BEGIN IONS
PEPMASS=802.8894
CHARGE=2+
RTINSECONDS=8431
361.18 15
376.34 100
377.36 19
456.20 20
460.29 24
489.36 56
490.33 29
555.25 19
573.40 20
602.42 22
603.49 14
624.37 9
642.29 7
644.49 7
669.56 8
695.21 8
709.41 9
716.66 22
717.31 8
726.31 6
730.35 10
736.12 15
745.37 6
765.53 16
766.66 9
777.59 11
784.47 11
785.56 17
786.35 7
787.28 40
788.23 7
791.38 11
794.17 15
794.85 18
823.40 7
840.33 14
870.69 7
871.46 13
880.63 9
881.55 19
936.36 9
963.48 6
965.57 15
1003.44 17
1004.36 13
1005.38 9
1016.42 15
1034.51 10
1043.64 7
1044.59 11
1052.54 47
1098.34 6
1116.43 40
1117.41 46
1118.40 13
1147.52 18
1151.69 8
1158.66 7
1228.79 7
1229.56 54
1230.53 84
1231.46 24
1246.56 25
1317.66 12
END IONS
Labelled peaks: 376.34 -> y1; 489.36 -> y2; 602.42 -> y3; 765.53 -> y4; 880.63 -> y5; 1043.64 -> y6; 1158.66 -> y7; 716.66 -> y10^2; 840.33 -> b7; 1003.44 -> b8; 1116.43 -> b9; 1229.56 -> b10; 1098.34 -> b9-H2O; 794.17 -> precursor-H2O^2; 377.36 -> y1 iso1; 766.66 -> y4 iso1; 1004.36 -> b8 iso1
Rank 1: [Acetyl]-MTDGDYDYLIK[TMT6plex]
Probability correct: 99%
Lower-ranked matches: -
Modified residues: acetylation on the N-terminus and a TMT 6/10/11-plex tag on K11
Formula: C69[13C]4H110N13[15N]O24S
Error: -0.0 ppm
Matched intensity: 36%
Bond coverage: 8 of 10
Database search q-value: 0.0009
From protein: Ras-related protein Rab-27B (RAB27B, O00194)
Location: 1-11
Stretches of unproven order: T2-G4

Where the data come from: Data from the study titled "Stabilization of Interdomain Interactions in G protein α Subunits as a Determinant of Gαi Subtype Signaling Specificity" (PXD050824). Source species: Homo sapiens. Protease for the digest: trypsin. These are CID spectra acquired on Orbitrap Fusion. Fragment m/z values are accurate only to about 0.5.